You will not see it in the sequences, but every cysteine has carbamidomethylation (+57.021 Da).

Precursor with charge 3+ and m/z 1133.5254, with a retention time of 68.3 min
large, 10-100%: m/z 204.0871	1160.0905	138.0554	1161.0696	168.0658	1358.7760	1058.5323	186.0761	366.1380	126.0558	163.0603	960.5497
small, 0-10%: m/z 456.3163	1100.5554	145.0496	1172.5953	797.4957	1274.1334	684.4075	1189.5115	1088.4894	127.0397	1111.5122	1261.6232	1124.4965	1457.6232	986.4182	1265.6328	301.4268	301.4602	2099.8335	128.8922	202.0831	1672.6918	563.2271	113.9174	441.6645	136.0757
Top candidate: LDPPCTN(+1054.37)STPSTLYLNNPLVK, probability 90%
PTMs: an N-glycan of composition HexNAc2Hex4 on N7; Protein match: Carboxypeptidase (ctsa, Q6PHJ3); Organism: Danio rerio; Precursor neutral mass: 3397.554 Da
Peak labels: 204.0871 = oxonium HexNAc; 138.0554 = oxonium HexNAc fragment; 168.0658 = oxonium HexNAc-2H2O; 1358.7760 = y12; 1058.5323 = y19^2; 186.0761 = oxonium HexNAc-H2O; 366.1380 = oxonium HexHexNAc; 960.5497 = y8; 456.3163 = y4; 1172.5953 = Y0^2; 797.4957 = y7; 1274.1334 = Y1^2; 684.4075 = y6; 986.4182 = b9; 202.0831 = NS internal; 136.0757 = Imm-Y

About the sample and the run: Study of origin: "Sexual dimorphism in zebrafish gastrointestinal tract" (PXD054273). The sample was prepared from Danio rerio. Sample conditions: material: gastrointestinal tract. Peptides were generated by digestion with trypsin. For these measurements the instrument was Q Exactive HF and fragmentation was done by HCD.